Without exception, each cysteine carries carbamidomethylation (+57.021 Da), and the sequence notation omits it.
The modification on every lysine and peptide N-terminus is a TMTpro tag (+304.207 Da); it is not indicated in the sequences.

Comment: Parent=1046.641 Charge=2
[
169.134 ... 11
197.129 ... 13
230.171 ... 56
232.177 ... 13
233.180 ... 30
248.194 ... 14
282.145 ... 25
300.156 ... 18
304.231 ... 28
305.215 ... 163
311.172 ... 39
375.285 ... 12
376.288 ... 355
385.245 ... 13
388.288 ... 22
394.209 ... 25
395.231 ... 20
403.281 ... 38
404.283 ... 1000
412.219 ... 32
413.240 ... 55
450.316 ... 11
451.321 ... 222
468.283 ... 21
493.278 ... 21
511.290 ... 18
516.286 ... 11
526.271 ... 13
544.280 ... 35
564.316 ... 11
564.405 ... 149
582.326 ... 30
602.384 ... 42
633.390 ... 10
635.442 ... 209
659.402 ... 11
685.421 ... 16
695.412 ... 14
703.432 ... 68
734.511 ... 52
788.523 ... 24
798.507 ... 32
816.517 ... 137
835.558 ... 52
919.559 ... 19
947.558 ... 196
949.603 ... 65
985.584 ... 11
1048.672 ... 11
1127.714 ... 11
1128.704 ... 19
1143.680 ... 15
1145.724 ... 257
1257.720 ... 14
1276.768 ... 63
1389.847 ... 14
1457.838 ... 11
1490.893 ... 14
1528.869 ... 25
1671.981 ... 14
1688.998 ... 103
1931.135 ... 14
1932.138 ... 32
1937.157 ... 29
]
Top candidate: VPTTLMPVNTVALK 0.99
Elemental formula: C83[13C]14H168N18[15N]4O25S
Theoretical neutral mass: 2091.2623 Da
Source protein: Mitochondrial antiviral-signaling protein (MAVS, Q7Z434)
Protein's organism: Homo sapiens
Neutral mass: 2091.267 Da
Stretches of unproven order: P2-T3
Interpreted peaks: {"404.283": "b_1", "376.288": "a_1", "1145.724": "y_8", "451.321": "y_1", "635.442": "y_3", "947.558": "b_6", "305.215": "cleaved tag", "564.405": "y_2", "816.517": "b_5", "1688.998": "y_13", "703.432": "b_4", "949.603": "y_6", "1276.768": "y_9", "413.240": "internal PTTL", "835.558": "y_5", "734.511": "y_4", "602.384": "b_3", "311.172": "internal PVN", "544.280": "internal PTTLM", "798.507": "b_5-H2O", "412.219": "internal PVNT", "582.326": "internal PVNTVA", "282.145": "internal PTT-H2O", "1528.869": "b_12", "788.523": "a_5", "919.559": "a_6", "1128.704": "y_8-NH3", "300.156": "internal PTT", "511.290": "internal PVNTV", "685.421": "b_4-H2O", "1143.680": "b_8", "1257.720": "b_9", "1671.981": "y_13-NH3", "1389.847": "y_10", "1490.893": "y_11", "385.245": "internal TVAL", "197.129": "internal PV", "1127.714": "y_8-H2O", "1048.672": "y_7", "1457.838": "b_11", "169.134": "internal PV-CO"}

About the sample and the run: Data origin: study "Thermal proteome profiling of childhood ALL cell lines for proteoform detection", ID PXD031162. Species sampled: Homo sapiens. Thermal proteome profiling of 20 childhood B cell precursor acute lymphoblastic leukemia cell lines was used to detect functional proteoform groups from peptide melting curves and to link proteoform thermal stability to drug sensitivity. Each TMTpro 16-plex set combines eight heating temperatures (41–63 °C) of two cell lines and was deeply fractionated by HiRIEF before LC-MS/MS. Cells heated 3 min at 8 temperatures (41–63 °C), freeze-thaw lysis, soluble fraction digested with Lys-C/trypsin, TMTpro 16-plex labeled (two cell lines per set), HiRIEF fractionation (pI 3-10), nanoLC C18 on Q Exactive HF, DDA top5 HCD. Conditions of this sample: material: cells; health: childhood B cell precursor acute lymphoblastic leukemia; extract: soluble protein after heat treatment; fraction: 56. Enzyme: trypsin. Peptides were fragmented with HCD and the spectra were recorded on Q Exactive HF.